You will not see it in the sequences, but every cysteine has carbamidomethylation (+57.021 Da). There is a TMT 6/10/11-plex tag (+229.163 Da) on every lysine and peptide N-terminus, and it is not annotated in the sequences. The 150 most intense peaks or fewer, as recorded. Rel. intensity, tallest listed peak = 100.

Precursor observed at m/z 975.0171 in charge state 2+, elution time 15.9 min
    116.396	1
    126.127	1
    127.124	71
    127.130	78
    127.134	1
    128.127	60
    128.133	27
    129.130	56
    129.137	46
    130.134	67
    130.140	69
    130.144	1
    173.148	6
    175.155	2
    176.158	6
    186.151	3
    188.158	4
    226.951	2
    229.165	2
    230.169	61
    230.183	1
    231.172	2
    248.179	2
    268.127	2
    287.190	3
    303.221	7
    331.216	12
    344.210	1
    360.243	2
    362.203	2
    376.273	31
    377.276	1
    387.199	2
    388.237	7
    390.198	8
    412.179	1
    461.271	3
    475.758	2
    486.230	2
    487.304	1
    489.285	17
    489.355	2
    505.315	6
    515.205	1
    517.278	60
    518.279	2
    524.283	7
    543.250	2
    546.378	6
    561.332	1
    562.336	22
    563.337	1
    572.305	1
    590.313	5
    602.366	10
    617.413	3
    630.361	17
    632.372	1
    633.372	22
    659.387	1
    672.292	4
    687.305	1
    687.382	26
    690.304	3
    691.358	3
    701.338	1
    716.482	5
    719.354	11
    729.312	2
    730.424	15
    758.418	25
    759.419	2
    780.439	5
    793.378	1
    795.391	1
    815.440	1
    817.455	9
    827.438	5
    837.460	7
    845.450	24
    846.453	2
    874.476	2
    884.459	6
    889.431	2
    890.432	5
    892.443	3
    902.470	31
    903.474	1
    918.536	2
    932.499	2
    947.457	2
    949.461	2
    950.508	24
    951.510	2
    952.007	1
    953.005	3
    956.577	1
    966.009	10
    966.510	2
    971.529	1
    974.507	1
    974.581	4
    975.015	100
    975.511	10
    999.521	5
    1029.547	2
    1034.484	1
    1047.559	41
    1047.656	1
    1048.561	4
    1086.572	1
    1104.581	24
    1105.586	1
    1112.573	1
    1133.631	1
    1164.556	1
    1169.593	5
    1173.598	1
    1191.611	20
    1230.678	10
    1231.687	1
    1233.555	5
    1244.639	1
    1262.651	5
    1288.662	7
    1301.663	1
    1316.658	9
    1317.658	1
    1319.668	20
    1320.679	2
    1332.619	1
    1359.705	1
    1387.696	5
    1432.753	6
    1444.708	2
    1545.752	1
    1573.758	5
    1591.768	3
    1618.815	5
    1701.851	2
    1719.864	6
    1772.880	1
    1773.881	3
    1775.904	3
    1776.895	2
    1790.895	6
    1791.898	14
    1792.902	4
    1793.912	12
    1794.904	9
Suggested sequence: TGETGASGPPGFVGEK
Estimated probability: 99%
Mods: only the fixed ones
Molecular formula: C80[13C]8H139N19[15N]2O28
Monoisotopic mass: 1948.0308 Da
Share of listed intensity explained: 58%
Precursor neutral mass: 1948.020 Da
Peak labels: 126.13 reporter | 127.12 reporter | 127.13 reporter | 127.13 reporter | 128.13 reporter | 128.13 reporter | 129.13 reporter | 129.14 reporter | 130.13 reporter | 130.14 reporter | 130.14 reporter | 230.17 intact tag | 231.17 intact tag isotope | 303.22 a1 | 331.22 b1 | 360.24 a2 | 376.27 y1 | 377.28 y1 isotope | 388.24 b2 | 487.30 y2-H2O | 489.29 a3 | 505.32 y2 | 517.28 b3 | 518.28 b3 isotope | 562.34 y3 | 563.34 y3 isotope | 890.43 b8 | 966.01 precursor-H2O++ | 966.51 precursor-H2O++ isotope | 975.02 precursor++ | 975.51 precursor++ isotope | 1359.71 a13 | 1387.70 b13 | 1432.75 y13 | 1444.71 b14 | 1573.76 b15 | 1618.82 y15

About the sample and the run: Digest: trypsin. Fragmentation = HCD.